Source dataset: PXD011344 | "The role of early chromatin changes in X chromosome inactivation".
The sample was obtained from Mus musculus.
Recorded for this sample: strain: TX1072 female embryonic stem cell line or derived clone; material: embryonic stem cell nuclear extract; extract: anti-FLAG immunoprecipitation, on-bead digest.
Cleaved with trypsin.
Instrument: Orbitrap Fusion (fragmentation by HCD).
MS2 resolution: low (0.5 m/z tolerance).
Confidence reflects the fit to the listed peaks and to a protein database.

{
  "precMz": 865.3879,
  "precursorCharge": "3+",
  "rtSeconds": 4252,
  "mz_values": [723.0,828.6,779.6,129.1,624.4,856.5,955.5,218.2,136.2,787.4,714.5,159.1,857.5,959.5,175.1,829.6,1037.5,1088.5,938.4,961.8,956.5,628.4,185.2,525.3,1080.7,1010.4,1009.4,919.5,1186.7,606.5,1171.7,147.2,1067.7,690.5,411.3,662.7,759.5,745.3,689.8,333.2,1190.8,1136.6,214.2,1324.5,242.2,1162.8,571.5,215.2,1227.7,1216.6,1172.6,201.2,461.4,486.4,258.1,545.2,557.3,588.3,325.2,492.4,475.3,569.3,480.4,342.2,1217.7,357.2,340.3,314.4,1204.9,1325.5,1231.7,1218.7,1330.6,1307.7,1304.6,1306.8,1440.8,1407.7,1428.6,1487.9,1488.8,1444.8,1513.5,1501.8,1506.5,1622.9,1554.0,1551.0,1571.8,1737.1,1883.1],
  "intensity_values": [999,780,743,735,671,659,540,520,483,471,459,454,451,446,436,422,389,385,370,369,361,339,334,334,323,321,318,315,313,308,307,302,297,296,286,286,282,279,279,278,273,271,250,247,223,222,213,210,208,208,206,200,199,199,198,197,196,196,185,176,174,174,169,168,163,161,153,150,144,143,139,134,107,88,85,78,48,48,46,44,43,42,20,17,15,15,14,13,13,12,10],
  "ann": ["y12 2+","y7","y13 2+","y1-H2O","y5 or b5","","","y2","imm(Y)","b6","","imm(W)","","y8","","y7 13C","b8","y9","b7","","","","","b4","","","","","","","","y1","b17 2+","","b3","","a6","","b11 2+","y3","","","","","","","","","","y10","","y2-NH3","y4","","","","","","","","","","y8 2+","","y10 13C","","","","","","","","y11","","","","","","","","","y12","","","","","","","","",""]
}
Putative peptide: SWHNVYC[Trioxidation]VINNQEMGFYKDAK (fairly confident)
PTMs: trioxidation on C7
Chemical formula: C114H164N30O36S2
Precursor mass error: +2.0 ppm
Matched intensity: 46%
Source protein: Spectrin beta chain, non-erythrocytic 1 (Sptbn1, Q62261)
Organism: Mus musculus
Neutral mass: 2593.142 Da